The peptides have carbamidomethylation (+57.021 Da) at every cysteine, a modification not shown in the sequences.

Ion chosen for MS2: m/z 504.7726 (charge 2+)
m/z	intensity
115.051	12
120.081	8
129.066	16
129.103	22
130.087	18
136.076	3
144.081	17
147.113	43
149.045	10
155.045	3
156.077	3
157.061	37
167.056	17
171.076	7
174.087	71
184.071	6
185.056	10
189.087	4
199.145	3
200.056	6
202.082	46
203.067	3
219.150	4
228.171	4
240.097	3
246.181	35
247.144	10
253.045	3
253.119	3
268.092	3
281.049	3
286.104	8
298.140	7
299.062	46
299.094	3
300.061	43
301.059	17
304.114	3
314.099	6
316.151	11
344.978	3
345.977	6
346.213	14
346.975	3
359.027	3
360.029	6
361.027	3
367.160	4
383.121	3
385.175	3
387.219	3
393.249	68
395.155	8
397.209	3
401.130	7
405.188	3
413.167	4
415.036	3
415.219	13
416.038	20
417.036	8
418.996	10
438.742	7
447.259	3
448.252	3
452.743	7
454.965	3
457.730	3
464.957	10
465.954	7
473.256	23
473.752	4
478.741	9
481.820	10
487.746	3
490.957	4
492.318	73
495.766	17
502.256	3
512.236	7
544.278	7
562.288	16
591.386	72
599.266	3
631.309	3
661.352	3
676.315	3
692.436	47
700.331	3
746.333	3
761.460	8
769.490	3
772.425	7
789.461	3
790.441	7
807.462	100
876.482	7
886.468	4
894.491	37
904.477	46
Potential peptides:
1) NSN[Deamidated]TVVFVK - 0.99
Mods: deamidation on N3; Calculated mass: 1007.5288 Da; Share of listed intensity explained: 58%; Cleavages seen: 8 of 8; Protein: TOX high mobility group box family member 4 (TOX4, O94842); Residues: 613-621; Species: Homo sapiens; Measured neutral mass: 1007.531 Da; Order taken from the database: none
Peaks accounted for: y_7 (807.462), y_4 (492.318), y_5 (591.386), a_2 (174.087), y_3 (393.249), y_6 (692.436), b_2 (202.082), y_1 (147.113), y_8 (894.491), y_2 (246.181), y_1-H2O (129.103), y_1-NH3 (130.087), parent-H2O++ (495.766), int VVF (346.213), int N[Deamidated]TVV (415.219), int N[Deamidated]TV (316.151), b_2-NH3 (185.056), int VF (247.144), int SN[Deamidated]T-H2O (286.104), F immonium (120.081), y_8-H2O (876.482), y_7-NH3 (790.441), y_8-H2O++ (438.742), int N[Deamidated]TV-H2O (298.140), b_4-NH3 (401.130), b_2-H2O (184.071), int VF-CO (219.150), y_2-H2O (228.171), int SN[Deamidated] (203.067), b_7-NH3 (746.333), int TVVF (447.259), b_6-NH3 (599.266), int SN[Deamidated]T (304.114), int VV (199.145)

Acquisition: Species sampled: Homo sapiens. Peptides were produced with trypsin as the protease. Fragmented using HCD.